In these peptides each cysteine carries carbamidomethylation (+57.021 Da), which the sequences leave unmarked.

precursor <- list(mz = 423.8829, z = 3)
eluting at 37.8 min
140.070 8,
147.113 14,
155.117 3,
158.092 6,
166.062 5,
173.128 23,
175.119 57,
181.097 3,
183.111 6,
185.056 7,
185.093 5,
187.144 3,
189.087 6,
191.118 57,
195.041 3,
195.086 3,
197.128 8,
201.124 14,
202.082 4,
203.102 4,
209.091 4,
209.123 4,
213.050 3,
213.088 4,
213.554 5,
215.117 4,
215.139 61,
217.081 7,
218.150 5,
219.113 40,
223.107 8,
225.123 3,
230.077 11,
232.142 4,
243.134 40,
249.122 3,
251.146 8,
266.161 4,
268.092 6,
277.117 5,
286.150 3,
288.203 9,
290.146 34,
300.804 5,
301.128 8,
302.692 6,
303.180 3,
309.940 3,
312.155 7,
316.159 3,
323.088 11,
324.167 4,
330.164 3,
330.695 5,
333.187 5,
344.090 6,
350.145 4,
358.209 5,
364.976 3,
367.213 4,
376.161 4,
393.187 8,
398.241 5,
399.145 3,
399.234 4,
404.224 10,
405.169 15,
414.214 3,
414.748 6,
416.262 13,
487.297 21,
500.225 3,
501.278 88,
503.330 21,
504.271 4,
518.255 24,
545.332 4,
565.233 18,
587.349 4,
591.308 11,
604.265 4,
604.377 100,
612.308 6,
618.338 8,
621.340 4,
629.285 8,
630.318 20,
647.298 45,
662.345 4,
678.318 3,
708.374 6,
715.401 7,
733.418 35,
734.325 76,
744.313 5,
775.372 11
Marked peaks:
175.119 → y1 +R
288.203 → y2 +L
209.123 → y3^2 +E
504.271 → y4 +S
591.308 → y5 +S
662.345 → y6 +A
301.128 → b2 +YH
414.214 → b3 +L
158.092 → y1-NH3
399.234 → y3-H2O
Putative IDs:
  YHLGHASSELR: 0.90
PTMs: none
Formula: C55H84N18O17
Monoisotopic mass: 1268.6262 Da
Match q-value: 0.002
Residues the ladder does not order: Y1-H2, G4-H5
Another precursor seems to contribute: AFEPATGR, 2+, precursor 424.72. Ions: b2 219.113, y2 232.142, y3 333.187, y4 404.224, y5 501.278, y6 630.318

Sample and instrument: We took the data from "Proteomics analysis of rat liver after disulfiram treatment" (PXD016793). The biological material was derived from Rattus norvegicus. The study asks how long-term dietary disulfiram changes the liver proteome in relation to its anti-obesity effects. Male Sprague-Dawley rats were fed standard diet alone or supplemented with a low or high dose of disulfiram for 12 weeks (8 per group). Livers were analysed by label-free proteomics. Sample conditions: strain: Sprague-Dawley; material: liver; treatment: none (standard diet alone); dose: 0 mg/kg body weight; medium: standard diet; time: 12 weeks. The enzyme used for digestion was trypsin. Fragment spectra were generated by HCD and measured on Q Exactive.